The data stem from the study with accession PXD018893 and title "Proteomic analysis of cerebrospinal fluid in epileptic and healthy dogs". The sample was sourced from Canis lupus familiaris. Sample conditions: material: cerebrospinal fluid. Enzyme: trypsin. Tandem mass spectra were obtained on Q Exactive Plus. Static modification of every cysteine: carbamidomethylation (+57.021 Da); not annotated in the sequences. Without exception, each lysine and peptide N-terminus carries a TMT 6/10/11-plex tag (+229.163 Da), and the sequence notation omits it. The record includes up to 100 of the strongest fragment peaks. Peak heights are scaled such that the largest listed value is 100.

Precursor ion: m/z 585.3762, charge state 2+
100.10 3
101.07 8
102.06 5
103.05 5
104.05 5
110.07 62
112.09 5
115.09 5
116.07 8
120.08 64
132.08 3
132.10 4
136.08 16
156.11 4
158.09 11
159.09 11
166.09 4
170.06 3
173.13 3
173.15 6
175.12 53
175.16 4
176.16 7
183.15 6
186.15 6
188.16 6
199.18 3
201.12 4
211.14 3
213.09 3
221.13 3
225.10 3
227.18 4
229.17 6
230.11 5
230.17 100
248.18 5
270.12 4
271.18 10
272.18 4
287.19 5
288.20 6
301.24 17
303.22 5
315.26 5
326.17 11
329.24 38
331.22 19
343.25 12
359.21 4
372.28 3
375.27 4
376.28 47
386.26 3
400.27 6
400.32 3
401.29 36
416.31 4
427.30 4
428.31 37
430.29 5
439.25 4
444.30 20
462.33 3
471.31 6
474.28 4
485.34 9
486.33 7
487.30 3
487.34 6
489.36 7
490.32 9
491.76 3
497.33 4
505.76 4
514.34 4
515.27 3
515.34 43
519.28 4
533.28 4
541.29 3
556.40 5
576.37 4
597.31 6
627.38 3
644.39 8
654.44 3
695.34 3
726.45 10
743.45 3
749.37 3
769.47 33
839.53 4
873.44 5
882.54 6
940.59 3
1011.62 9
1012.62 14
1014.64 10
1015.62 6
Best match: TLPLDLLR
Confidence in the match: 98%
Also possible: n/a
PTMs: only the fixed ones | Error: -0.3 ppm | Intensity explained: 33% | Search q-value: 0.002
Annotation: y1+ at 175.12, y2+ at 288.20, y3+ at 401.29, y6+ at 726.45, y7+ at 839.53, b1+ at 331.22, b2+ at 444.30, b4+ at 654.44, b5+ at 769.47, b6+ at 882.54, y1-NH3+ at 158.09, y2-NH3+ at 271.18, a1+ at 303.22, a2+ at 416.31, p-H2O++ at 576.37, int PLD at 326.17, int LPLD at 439.25, immonium R-NH3 at 112.09, tag ion at 230.17